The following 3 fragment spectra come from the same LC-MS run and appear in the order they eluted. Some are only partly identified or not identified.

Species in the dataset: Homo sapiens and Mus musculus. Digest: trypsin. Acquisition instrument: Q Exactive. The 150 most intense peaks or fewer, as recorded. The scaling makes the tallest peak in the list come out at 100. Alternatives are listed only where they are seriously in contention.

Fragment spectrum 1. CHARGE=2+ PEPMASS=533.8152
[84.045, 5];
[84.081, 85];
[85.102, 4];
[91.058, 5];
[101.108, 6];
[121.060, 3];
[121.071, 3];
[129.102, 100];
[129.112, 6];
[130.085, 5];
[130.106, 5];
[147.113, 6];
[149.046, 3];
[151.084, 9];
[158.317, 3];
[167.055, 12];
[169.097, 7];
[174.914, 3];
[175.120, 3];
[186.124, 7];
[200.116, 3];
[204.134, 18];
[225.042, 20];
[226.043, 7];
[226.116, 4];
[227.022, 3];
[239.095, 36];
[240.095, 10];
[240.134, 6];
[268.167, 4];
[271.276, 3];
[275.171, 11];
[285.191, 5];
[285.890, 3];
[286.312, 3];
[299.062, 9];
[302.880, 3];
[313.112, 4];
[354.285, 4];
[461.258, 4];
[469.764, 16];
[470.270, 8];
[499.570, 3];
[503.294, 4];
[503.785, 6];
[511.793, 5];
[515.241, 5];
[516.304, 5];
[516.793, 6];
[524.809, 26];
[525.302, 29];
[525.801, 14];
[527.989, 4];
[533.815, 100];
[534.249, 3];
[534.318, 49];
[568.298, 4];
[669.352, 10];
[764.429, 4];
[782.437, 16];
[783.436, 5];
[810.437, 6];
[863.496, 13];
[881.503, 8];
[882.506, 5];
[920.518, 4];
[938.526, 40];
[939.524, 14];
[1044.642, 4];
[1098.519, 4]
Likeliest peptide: KGVITVKDGK, carrying a sodium ion in place of a proton (+21.982 Da) at an undetermined site (90%)
Fragment matches:
84.081 imm. K-NH3
101.108 a1
129.102 y1-H2O
130.085 y1-NH3
130.106 y1-H2O M+1
147.113 y1
169.097 b2-NH3
186.124 b2
204.134 y2
268.167 b3-NH3
285.191 b3
461.258 y9-NH3^2+
469.764 y9^2+
470.270 y9^2+ M+1
524.809 precursor-H2O^2+
525.302 precursor-NH3^2+
525.801 precursor-NH3^2+ M+1
533.815 precursor^2+
534.318 precursor^2+ M+1
568.298 y5
669.352 y6
764.429 y7-H2O
782.437 y7
783.436 y7 M+1
863.496 b8
881.503 y8
882.506 y8 M+1
920.518 b9
938.526 y9
939.524 y9 M+1

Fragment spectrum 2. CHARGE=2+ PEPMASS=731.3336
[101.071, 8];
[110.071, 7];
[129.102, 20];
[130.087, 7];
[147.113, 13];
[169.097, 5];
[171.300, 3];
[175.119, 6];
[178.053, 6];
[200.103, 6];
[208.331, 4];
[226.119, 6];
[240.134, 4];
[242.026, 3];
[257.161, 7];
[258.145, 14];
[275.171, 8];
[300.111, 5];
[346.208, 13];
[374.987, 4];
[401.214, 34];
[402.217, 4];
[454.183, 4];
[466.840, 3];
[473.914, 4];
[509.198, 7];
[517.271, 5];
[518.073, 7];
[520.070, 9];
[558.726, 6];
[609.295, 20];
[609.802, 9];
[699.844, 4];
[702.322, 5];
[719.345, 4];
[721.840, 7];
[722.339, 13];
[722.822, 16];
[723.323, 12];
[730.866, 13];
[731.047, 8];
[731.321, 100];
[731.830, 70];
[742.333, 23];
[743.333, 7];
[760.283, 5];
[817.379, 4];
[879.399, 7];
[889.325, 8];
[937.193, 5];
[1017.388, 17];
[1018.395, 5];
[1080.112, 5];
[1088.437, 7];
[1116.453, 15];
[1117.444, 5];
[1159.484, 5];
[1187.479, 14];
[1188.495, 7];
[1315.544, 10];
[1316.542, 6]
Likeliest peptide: C(+39.99)RNMSQEQVAQK (70%)
Fragment matches:
101.071 imm. Q
129.102 y1-H2O
130.087 y1-NH3
147.113 y1
200.103 AQ internal
257.161 y2-H2O
258.145 y2-NH3
275.171 y2
300.111 b2
346.208 y3
509.198 b8^2+
558.726 b9^2+
722.822 precursor-NH3^2+
723.323 precursor-NH3^2+ M+1
760.283 b6
889.325 b7
1017.388 b8
1018.395 b8 M+1
1116.453 b9
1187.479 b10
1315.544 b11
1316.542 b11 M+1

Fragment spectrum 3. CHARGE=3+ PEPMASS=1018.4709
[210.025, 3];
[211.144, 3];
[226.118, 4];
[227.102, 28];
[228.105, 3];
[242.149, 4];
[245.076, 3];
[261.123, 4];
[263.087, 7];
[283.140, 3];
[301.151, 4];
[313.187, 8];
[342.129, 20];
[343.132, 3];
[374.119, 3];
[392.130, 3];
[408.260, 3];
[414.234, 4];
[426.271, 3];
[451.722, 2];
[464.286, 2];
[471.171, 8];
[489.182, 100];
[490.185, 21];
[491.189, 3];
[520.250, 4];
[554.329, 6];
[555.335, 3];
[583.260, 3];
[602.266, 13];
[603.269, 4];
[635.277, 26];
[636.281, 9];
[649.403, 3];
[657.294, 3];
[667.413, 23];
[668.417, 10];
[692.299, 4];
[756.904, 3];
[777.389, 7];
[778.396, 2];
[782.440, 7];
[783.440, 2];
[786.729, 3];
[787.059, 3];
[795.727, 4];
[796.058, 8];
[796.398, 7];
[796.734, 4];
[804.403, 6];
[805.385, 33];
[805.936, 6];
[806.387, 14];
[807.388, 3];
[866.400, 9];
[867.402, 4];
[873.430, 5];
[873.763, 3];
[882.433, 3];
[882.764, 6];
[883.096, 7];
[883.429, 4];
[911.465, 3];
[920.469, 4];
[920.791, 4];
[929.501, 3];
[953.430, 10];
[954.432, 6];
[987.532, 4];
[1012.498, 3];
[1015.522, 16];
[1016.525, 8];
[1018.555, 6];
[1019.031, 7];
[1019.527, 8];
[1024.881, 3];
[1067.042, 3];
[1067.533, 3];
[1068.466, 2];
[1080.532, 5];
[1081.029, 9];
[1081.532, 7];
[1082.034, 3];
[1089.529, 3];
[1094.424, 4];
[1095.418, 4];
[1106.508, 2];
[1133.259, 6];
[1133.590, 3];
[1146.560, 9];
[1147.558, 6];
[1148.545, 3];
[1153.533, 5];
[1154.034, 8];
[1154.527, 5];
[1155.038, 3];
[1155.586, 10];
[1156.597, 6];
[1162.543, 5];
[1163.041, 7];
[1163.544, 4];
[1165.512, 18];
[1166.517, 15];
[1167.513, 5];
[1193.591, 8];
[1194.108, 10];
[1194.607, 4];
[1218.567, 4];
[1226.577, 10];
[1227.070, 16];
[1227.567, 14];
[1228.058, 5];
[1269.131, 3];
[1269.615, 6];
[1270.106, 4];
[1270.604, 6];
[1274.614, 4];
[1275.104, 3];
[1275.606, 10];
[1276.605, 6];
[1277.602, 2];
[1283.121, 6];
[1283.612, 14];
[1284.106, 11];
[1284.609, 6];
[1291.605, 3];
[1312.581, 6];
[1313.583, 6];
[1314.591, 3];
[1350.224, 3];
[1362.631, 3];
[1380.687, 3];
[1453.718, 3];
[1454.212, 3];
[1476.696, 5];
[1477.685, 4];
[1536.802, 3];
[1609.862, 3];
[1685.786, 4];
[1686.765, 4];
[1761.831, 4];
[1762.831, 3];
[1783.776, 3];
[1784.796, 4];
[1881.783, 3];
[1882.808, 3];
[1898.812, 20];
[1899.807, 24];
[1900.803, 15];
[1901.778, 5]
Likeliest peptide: YREAN(+0.98)GLPIMESNC(+57.02)FDPSKIQLPEDE (90%)
Calculated monoisotopic mass: 3052.3794 Da | Protein: NADH dehydrogenase [ubiquinone] 1 beta subcomplex subunit 11, mitochondrial (NDUFB11, Q9NX14)
Fragment matches:
211.144 LP internal
227.102 PE internal
228.105 PE internal M+1
242.149 IQ internal
245.076 y2-H2O
263.087 y2
313.187 PSK internal
342.129 PED internal
343.132 PED internal M+1
374.119 y3-H2O
392.130 y3
426.271 PSKI internal
451.722 b8^2+
471.171 y4-H2O
489.182 y4
490.185 y4 M+1
491.189 y4 M+2
520.250 b4
554.329 PSKIQ internal
555.335 PSKIQ internal M+1
602.266 y5
603.269 y5 M+1
635.277 b5
636.281 b5 M+1
667.413 PSKIQL internal
668.417 PSKIQL internal M+1
692.299 b6
777.389 a7
778.396 a7 M+1
805.385 b7
806.387 b7 M+1
807.388 b7 M+2
987.532 a9
1015.522 b9
1016.525 b9 M+1
1146.560 b10
1147.558 b10 M+1
1153.533 b20-H2O^2+
1154.034 b20-NH3^2+
1154.527 b20-NH3^2+ M+1
1155.038 b20-NH3^2+ M+2
1155.586 y10
1156.597 y10 M+1
1162.543 b20^2+
1163.041 b20^2+ M+1
1163.544 b20^2+ M+2
1226.577 b21^2+
1227.070 b21^2+ M+1
1227.567 b21^2+ M+2
1228.058 b21^2+ M+3
1275.606 b11
1276.605 b11 M+1
1277.602 b11 M+2
1283.121 b22^2+
1283.612 b22^2+ M+1
1284.106 b22^2+ M+2
1284.609 b22^2+ M+3
1362.631 b12
1476.696 b13
1783.776 b15
1881.783 b16-NH3
1898.812 b16
1899.807 b16 M+1
1900.803 b16 M+2